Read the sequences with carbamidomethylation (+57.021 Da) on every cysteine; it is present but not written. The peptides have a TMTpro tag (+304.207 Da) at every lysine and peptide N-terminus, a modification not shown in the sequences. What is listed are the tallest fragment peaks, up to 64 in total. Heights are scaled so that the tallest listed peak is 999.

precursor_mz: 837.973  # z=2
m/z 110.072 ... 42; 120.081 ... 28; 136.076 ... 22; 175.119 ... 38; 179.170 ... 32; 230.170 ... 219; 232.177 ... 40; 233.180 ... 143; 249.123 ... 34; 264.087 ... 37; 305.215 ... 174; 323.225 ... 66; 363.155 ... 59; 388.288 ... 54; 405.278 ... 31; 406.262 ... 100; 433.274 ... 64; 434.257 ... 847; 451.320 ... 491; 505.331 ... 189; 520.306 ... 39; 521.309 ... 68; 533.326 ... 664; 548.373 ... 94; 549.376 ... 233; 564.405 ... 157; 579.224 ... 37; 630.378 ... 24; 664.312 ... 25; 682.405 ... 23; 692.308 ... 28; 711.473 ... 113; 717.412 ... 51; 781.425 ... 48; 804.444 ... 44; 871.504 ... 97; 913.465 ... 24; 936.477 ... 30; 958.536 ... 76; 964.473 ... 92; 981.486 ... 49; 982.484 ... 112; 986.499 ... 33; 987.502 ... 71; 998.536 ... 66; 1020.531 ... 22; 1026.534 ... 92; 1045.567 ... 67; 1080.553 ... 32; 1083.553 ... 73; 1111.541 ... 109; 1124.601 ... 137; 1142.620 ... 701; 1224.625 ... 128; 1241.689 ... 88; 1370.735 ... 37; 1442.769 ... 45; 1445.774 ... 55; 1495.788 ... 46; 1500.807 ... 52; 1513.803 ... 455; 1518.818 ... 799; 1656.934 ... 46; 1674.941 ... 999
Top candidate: EVPSSCFLK, probability 0.99
Mods: only the fixed ones
Molecular formula: C63[13C]14H125N13[15N]4O21S
Intensity explained: 62%
Bonds covered: 8 of 8
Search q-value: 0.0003
From protein: Phospholipase A2 inhibitor-like (LOC103067282, A0A9F2WLC3)
Protein's organism: Python bivittatus
Neutral mass: 1673.931 Da
Order not fixed by the main ion series: none
Assignments: F immonium 120.08; intact tag 305.22; a1 406.26; b1 434.26; y1 451.32; a2 505.33; b2 533.33; y2 564.41; int PSSCF 579.22; b3 630.38; int PSSCFL 692.31; y3 711.47; b4 717.41; b5 804.44; y4 871.50; a6 936.48; y5 958.54; b6 964.47; y6 1045.57; a7 1083.55; b7 1111.54; y7-H2O 1124.60; y7 1142.62; b8 1224.63; y8 1241.69; prec 1674.94

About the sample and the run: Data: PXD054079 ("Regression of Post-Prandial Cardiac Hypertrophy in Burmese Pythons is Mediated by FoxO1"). The sample comes from Python bivittatus. Enzyme used for proteolysis: trypsin. Instrument used: Q Exactive HF-X. Processing: isotope clusters collapsed and converted to charge 1; other peaks left as measured.